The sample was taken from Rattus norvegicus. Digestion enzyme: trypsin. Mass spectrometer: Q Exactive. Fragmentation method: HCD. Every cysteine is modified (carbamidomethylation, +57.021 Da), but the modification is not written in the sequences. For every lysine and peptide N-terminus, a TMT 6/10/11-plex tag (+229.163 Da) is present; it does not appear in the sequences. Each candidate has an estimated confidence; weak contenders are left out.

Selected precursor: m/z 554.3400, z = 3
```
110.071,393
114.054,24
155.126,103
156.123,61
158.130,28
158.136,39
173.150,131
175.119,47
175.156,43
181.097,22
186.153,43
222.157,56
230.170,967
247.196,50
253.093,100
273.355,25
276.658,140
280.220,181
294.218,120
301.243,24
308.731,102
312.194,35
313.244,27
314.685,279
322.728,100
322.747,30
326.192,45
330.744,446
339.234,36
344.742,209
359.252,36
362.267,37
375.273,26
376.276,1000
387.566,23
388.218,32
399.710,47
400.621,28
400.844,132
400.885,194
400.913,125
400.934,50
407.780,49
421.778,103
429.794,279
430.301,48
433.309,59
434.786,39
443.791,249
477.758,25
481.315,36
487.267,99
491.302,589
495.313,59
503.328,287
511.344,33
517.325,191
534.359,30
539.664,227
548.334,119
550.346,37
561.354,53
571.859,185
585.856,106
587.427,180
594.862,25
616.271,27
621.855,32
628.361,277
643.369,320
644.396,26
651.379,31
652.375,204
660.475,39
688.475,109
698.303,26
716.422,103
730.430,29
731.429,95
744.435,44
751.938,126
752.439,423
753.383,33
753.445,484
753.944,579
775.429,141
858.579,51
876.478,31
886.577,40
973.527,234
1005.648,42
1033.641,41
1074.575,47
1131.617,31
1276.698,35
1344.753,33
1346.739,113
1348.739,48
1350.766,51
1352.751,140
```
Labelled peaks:
Imm-H: 110.071
whole tag: 230.170
b1^2: 294.218
y3^2: 314.685
b2^2: 344.742
y1-NH3: 359.252
y1: 376.276
y4^2: 388.218
b4-H2O^2: 434.786
b4^2: 443.791
y6^2: 487.267
y2: 491.302
b5^2: 517.325
precursor-H2O^3: 548.334
b6^2: 585.856
b1: 587.427
y3: 628.361
b7^2: 643.369
a2: 660.475
b2: 688.475
y4: 775.429
a4: 858.579
y5: 876.478
b4: 886.577
y6: 973.527
a5: 1005.648
b5: 1033.641
y7: 1074.575
Ranking:
1. KTPTFHDK 0.99
Mods: only the fixed ones
Elemental formula: C68[13C]12H128N15[15N]3O19
Calculated mass: 1659.9917 Da
Mass error: +3.9 ppm
Share of listed intensity explained: 47%
Backbone bonds with an ion: 7 of 7
Protein's organism: Rattus norvegicus
Observed mass: 1659.998 Da